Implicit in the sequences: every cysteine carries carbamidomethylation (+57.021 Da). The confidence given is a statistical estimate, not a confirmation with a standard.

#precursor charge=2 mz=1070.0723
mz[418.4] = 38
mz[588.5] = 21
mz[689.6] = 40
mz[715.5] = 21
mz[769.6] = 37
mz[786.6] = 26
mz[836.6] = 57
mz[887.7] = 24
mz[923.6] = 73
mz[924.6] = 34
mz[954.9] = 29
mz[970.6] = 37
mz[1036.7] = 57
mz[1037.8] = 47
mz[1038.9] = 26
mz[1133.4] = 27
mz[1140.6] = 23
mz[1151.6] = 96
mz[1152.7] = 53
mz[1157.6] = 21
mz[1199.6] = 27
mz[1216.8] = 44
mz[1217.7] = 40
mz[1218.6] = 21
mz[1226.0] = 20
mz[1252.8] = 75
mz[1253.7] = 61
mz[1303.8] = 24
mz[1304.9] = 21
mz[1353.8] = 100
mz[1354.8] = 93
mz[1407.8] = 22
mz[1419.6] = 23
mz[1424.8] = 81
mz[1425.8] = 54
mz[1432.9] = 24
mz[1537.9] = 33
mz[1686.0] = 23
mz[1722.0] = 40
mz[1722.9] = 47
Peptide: NVLQFLATTDLSM(ox)TGISLAK [99%]
Modifications: oxidation on M13; Molecular formula: C94H159N23O31S; Precursor mass error: +0.3 ppm; Backbone bonds with an ion: 11 of 19; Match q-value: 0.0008; Neutral mass: 2138.130 Da; Order not fixed by the main ion series: N1-F5, G15-I16, S17-K20
Explained peaks: y13 (1353.8) | y11 (1151.6) | y13 M+1 (1354.8) | y14 (1424.8) | y12 (1252.8) | y9 (923.6) | y12 M+1 (1253.7) | y8 (836.6) | y10 (1036.7) | y14 M+1 (1425.8) | y11 M+1 (1152.7) | b16 M+1 (1722.9) | y10 M+1 (1037.8) | b11 (1216.8) | b11 M+1 (1217.7) | b16 (1722.0) | y7 (689.6) | y4 (418.4) | y15^2 or b7-17 (769.6) | b9-18 (970.6) | y9 M+1 (924.6) | y15 (1537.9) | y18-18^2 (954.9) | b11-17 (1199.6) | b7 (786.6) | b8 (887.7) | b12 (1303.8) | b13-18 (1432.9) | y14-17 (1407.8) | b12 M+1 (1304.9) | b6 (715.5) | y6 (588.5)

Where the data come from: Derived from Gallus gallus. The protein sample was treated with trypsin for digestion. The instrument was LTQ Orbitrap Velos. MS2 resolution: low (0.5 m/z tolerance).